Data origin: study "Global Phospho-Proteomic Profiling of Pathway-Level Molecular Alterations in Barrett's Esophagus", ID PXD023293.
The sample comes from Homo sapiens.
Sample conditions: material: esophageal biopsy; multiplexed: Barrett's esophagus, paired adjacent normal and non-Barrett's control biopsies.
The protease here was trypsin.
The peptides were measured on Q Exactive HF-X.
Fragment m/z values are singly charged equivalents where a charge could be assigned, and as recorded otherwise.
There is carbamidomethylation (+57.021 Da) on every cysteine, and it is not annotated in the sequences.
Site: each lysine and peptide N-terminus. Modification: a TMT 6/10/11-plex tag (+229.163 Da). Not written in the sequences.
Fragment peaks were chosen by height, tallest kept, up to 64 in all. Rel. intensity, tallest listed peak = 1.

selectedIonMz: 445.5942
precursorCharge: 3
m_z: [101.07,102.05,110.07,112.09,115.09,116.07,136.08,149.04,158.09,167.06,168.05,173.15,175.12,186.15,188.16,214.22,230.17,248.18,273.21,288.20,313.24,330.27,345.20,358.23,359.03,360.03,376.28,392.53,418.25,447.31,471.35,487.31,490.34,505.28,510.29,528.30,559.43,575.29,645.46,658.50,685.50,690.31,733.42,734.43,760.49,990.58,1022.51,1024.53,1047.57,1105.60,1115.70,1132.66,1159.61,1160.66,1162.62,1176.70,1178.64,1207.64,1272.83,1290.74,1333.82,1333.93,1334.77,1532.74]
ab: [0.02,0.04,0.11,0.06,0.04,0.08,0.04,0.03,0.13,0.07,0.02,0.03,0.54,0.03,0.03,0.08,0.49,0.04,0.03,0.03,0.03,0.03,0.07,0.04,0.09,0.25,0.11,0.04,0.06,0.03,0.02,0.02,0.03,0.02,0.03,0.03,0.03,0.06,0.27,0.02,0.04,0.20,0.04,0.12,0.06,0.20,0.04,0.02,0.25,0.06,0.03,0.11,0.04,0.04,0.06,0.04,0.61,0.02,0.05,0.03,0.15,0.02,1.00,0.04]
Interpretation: DTEDKLR
Estimated probability: 98%
Modified residues: only the fixed ones
Formula: C51[13C]8H101N13[15N]2O19
Calculated monoisotopic mass: 1333.7607 Da
Error: +0.0 ppm
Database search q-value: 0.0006
Order not fixed by the main ion series: T2-E3
Explained peaks:
imm(E): 102.05
imm(R-NH3): 112.09
y1-NH3: 158.09
y1: 175.12
cleaved tag: 230.17
y2: 288.20
b1: 345.20
a2: 418.25
b3: 575.29
y3: 645.46
b4: 690.31
y4: 760.49
y6: 990.58
b5: 1047.57
a6: 1132.66
b6: 1160.66
precursor: 1334.77